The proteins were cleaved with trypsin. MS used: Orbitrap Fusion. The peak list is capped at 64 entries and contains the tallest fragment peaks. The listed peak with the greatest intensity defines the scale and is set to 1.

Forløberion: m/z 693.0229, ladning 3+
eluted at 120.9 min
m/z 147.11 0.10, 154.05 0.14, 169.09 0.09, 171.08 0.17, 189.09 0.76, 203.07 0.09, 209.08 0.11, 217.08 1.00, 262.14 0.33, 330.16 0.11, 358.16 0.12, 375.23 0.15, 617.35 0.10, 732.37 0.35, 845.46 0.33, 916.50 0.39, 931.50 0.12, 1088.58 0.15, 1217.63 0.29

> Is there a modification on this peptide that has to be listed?
No reportable modification.

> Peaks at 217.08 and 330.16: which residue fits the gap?
The two peaks differ by 113.08; this matches leucine or isoleucine (L/I), residue mass 113.08.

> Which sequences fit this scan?
SELSDSLKETAALDELIDK [secure, 99%]

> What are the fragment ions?
m/z 147.11: y(1)
m/z 189.09: a(2)
m/z 203.07: internal-SD
m/z 217.08: b(2)
m/z 262.14: y(2)
m/z 330.16: b(3)
m/z 358.16: internal-LDE
m/z 375.23: y(3)
m/z 617.35: y(5)
m/z 732.37: y(6)
m/z 845.46: y(7)
m/z 916.50: y(8)
m/z 1088.58: y(10)
m/z 1217.63: y(11)

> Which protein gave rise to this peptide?
Uncharacterized protein (CHLRE_08g372000v5, A0A2K3DH99), residues 58 to 76.

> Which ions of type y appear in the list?
y1, y2, y3, y5, y6, y7, y8, y10 and y11.